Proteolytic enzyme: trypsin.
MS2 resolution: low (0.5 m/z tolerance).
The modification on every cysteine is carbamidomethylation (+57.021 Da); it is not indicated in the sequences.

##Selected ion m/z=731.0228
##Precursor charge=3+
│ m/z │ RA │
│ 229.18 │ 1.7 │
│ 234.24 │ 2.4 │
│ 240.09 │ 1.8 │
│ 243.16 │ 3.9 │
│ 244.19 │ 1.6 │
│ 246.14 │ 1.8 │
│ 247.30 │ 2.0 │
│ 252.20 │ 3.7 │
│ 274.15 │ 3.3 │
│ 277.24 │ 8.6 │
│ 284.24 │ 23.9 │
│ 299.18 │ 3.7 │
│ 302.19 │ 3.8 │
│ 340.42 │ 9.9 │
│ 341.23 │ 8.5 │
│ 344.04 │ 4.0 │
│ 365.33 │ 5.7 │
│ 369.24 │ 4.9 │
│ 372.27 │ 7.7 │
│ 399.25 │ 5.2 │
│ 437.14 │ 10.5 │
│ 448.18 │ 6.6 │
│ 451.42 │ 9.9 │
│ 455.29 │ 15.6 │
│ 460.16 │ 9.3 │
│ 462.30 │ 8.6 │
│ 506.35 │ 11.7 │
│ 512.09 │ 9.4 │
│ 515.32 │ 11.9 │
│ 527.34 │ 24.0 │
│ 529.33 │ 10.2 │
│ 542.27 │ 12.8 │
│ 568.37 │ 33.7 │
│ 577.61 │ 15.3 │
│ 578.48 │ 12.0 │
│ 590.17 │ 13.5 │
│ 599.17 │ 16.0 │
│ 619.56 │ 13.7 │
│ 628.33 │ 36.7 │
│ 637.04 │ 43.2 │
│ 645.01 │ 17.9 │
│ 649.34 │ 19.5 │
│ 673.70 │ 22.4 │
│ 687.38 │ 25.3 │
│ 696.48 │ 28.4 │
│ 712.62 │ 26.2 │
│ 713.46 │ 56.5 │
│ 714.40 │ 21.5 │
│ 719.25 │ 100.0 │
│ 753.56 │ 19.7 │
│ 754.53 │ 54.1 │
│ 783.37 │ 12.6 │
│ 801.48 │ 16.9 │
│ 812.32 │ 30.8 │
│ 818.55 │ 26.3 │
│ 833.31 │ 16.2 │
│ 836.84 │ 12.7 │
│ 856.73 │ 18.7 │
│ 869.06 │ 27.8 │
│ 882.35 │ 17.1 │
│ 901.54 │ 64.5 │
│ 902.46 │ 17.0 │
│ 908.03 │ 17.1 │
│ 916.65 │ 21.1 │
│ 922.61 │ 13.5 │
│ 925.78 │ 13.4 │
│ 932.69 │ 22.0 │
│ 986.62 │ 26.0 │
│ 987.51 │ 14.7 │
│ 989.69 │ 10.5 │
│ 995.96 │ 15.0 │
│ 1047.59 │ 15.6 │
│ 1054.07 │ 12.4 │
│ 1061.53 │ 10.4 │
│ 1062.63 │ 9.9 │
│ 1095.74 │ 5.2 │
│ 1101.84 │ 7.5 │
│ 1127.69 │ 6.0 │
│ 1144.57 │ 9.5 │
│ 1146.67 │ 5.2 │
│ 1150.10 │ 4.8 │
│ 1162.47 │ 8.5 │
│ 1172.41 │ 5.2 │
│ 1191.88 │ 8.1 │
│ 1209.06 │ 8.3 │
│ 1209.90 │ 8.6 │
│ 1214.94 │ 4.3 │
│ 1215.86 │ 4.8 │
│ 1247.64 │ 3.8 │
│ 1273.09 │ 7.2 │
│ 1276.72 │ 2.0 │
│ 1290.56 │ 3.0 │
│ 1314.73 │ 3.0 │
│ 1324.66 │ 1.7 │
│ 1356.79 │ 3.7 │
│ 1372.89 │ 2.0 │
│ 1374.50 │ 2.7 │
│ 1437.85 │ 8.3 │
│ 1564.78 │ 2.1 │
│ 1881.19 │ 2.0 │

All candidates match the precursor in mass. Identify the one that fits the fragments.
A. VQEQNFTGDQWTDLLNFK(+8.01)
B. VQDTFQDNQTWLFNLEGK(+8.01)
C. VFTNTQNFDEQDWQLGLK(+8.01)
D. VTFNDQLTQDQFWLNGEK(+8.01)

Answer: D (VTFNDQLTQDQFWLNGEK(+8.01)). For the b and y ions, the match counts are 4 for A, 4 for B, 5 for C and 21 for D.

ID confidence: confident, 99%
Peaks accounted for: 284.24 is y2, 341.23 is y3, 451.42 is y7²⁺, 455.29 is y4, 462.30 is b4, 515.32 is y8²⁺ or b9-H2O²⁺, 568.37 is y5, 637.04 is y10²⁺, 687.38 is y11²⁺ or b6-H2O, 719.25 is b12²⁺, 754.53 is y6, 801.48 is b7-NH3, 812.32 is b13²⁺, 818.55 is b7, 869.06 is b14²⁺, 901.54 is y7, 922.61 is y15²⁺, 995.96 is y16²⁺, 1047.59 is b9, 1127.69 is y9-NH3, 1144.57 is y9, 1162.47 is b10, 1290.56 is b11, 1437.85 is b12